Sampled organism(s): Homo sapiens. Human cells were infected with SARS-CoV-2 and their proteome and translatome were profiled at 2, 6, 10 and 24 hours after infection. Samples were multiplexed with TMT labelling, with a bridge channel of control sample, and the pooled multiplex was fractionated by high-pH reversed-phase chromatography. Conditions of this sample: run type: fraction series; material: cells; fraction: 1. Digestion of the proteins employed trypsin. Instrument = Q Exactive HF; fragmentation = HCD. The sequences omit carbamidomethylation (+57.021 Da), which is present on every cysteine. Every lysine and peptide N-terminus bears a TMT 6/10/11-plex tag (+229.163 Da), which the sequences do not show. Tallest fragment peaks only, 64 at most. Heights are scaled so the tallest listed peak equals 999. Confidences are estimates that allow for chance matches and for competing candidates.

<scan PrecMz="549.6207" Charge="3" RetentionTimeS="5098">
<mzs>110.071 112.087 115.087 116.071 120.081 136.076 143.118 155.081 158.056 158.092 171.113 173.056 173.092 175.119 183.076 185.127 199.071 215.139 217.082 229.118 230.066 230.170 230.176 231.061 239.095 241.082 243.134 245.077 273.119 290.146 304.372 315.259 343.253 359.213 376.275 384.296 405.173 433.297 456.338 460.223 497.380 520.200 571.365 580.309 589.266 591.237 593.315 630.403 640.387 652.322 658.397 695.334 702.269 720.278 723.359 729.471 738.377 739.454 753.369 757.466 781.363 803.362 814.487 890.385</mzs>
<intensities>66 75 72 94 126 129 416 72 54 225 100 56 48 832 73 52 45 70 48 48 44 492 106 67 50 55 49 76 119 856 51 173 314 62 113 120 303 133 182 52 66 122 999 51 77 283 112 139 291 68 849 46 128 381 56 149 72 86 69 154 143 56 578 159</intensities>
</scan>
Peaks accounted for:
112.087 imm R-NH3
143.118 int GI-CO
158.092 y1-NH3
171.113 int GI
175.119 y1
215.139 int IE-CO
229.118 int LD
230.170 whole tag
231.061 int DD
243.134 int IE
273.119 y2-NH3
290.146 y2
315.259 a1
343.253 b1
405.173 y3
456.338 b2
520.200 y4
571.365 b3
591.237 y5
630.403 a4
640.387 b4-H2O
658.397 b4
702.269 y6-H2O
720.278 y6
729.471 a5
739.454 b5-H2O
757.466 b5
814.487 b6
890.385 y8
Proposed peptide: ILDSVGIEADDDR [very high, 99%]
Modifications: only the fixed ones
Formula: C66[13C]4H116N17[15N]O27
Precursor mass error: +2.5 ppm
Cleavages seen: 12 of 12
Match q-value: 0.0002
Species: Homo sapiens
Neutral mass: 1645.840 Da